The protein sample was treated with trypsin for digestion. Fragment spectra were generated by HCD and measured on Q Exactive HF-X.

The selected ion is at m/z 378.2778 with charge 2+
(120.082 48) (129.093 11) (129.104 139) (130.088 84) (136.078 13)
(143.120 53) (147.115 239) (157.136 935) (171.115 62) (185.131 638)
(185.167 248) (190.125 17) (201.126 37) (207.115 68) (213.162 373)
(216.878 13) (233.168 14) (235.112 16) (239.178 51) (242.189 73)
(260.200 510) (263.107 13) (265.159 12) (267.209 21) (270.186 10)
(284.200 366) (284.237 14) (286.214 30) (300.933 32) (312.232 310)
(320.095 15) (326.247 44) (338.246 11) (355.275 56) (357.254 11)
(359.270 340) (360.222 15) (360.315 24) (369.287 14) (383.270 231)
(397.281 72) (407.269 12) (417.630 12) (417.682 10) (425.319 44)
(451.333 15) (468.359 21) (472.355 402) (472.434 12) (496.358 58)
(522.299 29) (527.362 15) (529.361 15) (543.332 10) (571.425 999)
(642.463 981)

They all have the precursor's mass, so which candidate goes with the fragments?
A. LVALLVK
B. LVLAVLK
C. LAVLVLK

It's C: LAVLVLK.

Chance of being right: 99%
Interpreted peaks: 129.104 -> y1-H2O, 130.088 -> y1-NH3, 143.120 -> int AV-CO, 147.115 -> y1, 157.136 -> a2, 171.115 -> int AV, 185.131 -> b2, 185.167 -> int VL-CO, 213.162 -> int VL, 242.189 -> y2-H2O, 260.200 -> y2, 284.200 -> b3, 286.214 -> y5 2+, 312.232 -> int VLV, 326.247 -> int LVL, 359.270 -> y3, 383.270 -> int AVLV, 425.319 -> int VLVL, 468.359 -> a5, 472.355 -> y4, 496.358 -> b5, 571.425 -> y5, 642.463 -> y6